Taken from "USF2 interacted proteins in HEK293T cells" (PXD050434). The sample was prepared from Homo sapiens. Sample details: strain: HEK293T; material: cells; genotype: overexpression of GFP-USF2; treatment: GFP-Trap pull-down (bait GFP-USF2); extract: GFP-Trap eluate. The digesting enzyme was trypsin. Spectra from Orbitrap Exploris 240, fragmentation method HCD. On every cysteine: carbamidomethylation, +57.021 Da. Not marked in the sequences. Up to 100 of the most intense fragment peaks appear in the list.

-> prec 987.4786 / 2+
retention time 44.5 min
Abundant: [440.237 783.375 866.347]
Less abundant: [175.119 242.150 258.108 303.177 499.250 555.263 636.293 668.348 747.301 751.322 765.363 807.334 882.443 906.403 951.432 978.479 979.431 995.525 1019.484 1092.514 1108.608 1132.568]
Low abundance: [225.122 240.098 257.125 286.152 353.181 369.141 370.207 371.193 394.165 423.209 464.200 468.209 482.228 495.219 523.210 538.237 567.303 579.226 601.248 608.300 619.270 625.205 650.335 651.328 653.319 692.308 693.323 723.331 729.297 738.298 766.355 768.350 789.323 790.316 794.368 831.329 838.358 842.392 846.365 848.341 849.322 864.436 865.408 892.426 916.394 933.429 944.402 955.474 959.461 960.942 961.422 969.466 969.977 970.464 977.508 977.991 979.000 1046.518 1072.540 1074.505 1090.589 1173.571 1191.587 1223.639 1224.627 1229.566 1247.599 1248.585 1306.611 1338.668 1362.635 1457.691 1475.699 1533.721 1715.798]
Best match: LQQELDDLLVDLDHQR with an aluminium ion in place of three protons (+23.958 Da); the site is not settled
Confidence: high, 90%
Other possibilities: -
Protein match: Myosin-9 (MYH9, P35579) | Position in protein: 1418-1433 | Species: Homo sapiens
Peaks accounted for: 175.119 is y1 | 225.122 is b2-NH3 | 240.098 is int QE-H2O | 242.150 is b2 | 257.125 is int QQ | 258.108 is int QE | 286.152 is y2-NH3 | 303.177 is y2 | 353.181 is b3-NH3 | 370.207 is b3 | 371.193 is int QEL | 423.209 is y3-NH3 | 440.237 is y3 | 482.228 is b4-NH3 | 499.250 is b4 | 538.237 is y4-NH3 | 555.263 is y4 | 650.335 is y5-H2O | 668.348 is y5 | 751.322 is b6 | 765.363 is y6-H2O | 766.355 is y6-NH3 | 783.375 is y6 | 794.368 is y13-NH3²⁺ | 838.358 is a7 | 848.341 is b7-H2O | 849.322 is b7-NH3 | 864.436 is y7-H2O | 866.347 is b7 | 882.443 is y7 | 951.432 is a8 | 961.422 is b8-H2O | 977.508 is y8-H2O | 978.479 is parent-H2O²⁺ | 979.431 is b8 | 995.525 is y8 | 1074.505 is b9-H2O | 1092.514 is b9 | 1108.608 is y9 | 1173.571 is b10-H2O | 1191.587 is b10 | 1223.639 is y10 | 1306.611 is b11 | 1362.635 is y11 | 1457.691 is y12-H2O | 1475.699 is y12